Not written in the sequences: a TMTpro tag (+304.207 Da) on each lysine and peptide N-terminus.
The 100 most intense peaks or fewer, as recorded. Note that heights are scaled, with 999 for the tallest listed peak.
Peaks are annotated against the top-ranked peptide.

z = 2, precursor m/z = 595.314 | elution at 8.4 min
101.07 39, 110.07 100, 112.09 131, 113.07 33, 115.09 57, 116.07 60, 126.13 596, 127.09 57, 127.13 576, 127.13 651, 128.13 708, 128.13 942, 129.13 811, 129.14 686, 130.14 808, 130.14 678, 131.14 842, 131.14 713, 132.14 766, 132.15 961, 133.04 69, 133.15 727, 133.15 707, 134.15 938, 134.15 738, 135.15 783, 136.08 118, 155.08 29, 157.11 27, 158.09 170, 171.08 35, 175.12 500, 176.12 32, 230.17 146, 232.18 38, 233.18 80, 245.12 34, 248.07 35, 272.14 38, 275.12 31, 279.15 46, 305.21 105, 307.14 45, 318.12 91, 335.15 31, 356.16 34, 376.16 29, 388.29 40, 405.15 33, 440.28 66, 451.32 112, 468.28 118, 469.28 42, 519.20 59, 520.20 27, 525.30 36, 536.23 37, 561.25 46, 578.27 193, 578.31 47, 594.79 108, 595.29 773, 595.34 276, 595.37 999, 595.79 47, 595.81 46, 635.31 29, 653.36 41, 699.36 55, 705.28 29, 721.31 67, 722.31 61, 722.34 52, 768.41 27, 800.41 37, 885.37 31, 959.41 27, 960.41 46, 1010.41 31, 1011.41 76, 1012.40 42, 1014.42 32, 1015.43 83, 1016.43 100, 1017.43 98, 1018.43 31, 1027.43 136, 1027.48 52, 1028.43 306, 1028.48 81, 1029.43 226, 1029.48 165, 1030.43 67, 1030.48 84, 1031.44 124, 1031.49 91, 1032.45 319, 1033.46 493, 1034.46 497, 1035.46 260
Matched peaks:
| m/z | ion |
|---|---|
| 101.07 | Imm-Q |
| 112.09 | Imm-R-NH3 |
| 126.13 | tag reporter |
| 127.13 | tag reporter |
| 127.13 | tag reporter |
| 128.13 | tag reporter |
| 128.13 | tag reporter |
| 129.13 | tag reporter |
| 129.14 | tag reporter |
| 130.14 | tag reporter |
| 130.14 | tag reporter |
| 131.14 | tag reporter |
| 131.14 | tag reporter |
| 132.14 | tag reporter |
| 132.15 | tag reporter |
| 133.15 | tag reporter |
| 133.15 | tag reporter |
| 134.15 | tag reporter |
| 134.15 | tag reporter |
| 135.15 | tag reporter |
| 136.08 | Imm-Y |
| 157.11 | y1-H2O |
| 158.09 | y1-NH3 |
| 175.12 | y1 |
| 176.12 | y1 M+1 |
| 245.12 | y2-NH3 |
| 305.21 | whole tag |
| 440.28 | a1 |
| 468.28 | b1 |
| 469.28 | b1 M+1 |
| 635.31 | y6 |
| 699.36 | b4 |
| 722.34 | y7 |
| 800.41 | b5 |
Best hit: YSSGTQSR, very strong
Modified residues: only the fixed ones
Elemental formula: C43[13C]7H81N13[15N]2O18
From protein: Adhesion G protein-coupled receptor L2 (Adgrl2, Q8JZZ7)

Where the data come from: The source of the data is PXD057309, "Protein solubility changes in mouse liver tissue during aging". Derived from Mus musculus. The sample: run type: fraction series; material: liver; fraction: 22. The proteins underwent trypsin digestion. Fragmentation was carried out by HCD, with Orbitrap Exploris 480 as the instrument.